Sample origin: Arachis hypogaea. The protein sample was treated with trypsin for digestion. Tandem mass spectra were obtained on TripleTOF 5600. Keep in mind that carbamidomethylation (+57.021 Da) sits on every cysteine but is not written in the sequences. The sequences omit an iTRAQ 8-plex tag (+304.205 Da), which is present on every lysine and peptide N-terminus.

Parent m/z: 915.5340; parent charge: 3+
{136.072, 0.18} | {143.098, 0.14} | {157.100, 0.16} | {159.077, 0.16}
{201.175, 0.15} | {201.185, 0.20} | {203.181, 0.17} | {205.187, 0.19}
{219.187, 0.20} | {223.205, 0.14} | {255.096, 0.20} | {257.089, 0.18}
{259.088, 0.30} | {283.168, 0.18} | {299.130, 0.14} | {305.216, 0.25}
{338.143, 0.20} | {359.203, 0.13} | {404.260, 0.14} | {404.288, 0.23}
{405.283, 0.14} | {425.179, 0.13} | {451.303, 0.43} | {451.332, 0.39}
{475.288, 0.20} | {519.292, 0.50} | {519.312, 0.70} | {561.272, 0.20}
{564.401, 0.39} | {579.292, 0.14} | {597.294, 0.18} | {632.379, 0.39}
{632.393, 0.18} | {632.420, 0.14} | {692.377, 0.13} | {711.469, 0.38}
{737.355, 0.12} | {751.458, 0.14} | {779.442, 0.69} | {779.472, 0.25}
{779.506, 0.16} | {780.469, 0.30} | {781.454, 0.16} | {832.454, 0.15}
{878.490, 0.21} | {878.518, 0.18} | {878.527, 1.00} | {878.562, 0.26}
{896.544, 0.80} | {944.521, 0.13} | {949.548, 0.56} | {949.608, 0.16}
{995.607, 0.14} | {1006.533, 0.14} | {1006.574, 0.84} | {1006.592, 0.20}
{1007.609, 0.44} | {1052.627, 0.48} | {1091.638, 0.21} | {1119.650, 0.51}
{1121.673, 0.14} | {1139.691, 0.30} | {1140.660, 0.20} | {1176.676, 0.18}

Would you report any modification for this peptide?
None.

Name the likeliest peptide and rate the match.
VDIFVAGIGTGGTISGVGQFLK (confidence 99%)

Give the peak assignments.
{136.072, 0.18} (none) | {143.098, 0.14} (none) | {157.100, 0.16} (none) | {159.077, 0.16} (none)
{201.175, 0.15} (none) | {201.185, 0.20} (none) | {203.181, 0.17} (none) | {205.187, 0.19} (none)
{219.187, 0.20} (none) | {223.205, 0.14} (none) | {255.096, 0.20} (none) | {257.089, 0.18} (none)
{259.088, 0.30} (none) | {283.168, 0.18} (none) | {299.130, 0.14} (none) | {305.216, 0.25} (none)
{338.143, 0.20} (none) | {359.203, 0.13} (none) | {404.260, 0.14} (none) | {404.288, 0.23} (b1)
{405.283, 0.14} (none) | {425.179, 0.13} (none) | {451.303, 0.43} (none) | {451.332, 0.39} (none)
{475.288, 0.20} (none) | {519.292, 0.50} (none) | {519.312, 0.70} (b2) | {561.272, 0.20} (none)
{564.401, 0.39} (y2) | {579.292, 0.14} (none) | {597.294, 0.18} (none) | {632.379, 0.39} (none)
{632.393, 0.18} (b3) | {632.420, 0.14} (none) | {692.377, 0.13} (none) | {711.469, 0.38} (y3)
{737.355, 0.12} (none) | {751.458, 0.14} (none) | {779.442, 0.69} (none) | {779.472, 0.25} (b4)
{779.506, 0.16} (none) | {780.469, 0.30} (none) | {781.454, 0.16} (none) | {832.454, 0.15} (none)
{878.490, 0.21} (none) | {878.518, 0.18} (none) | {878.527, 1.00} (b5) | {878.562, 0.26} (none)
{896.544, 0.80} (y5) | {944.521, 0.13} (none) | {949.548, 0.56} (b6) | {949.608, 0.16} (none)
{995.607, 0.14} (y6) | {1006.533, 0.14} (none) | {1006.574, 0.84} (none) | {1006.592, 0.20} (b7)
{1007.609, 0.44} (none) | {1052.627, 0.48} (y7) | {1091.638, 0.21} (none) | {1119.650, 0.51} (b8)
{1121.673, 0.14} (y8-H2O) | {1139.691, 0.30} (y8) | {1140.660, 0.20} (none) | {1176.676, 0.18} (b9)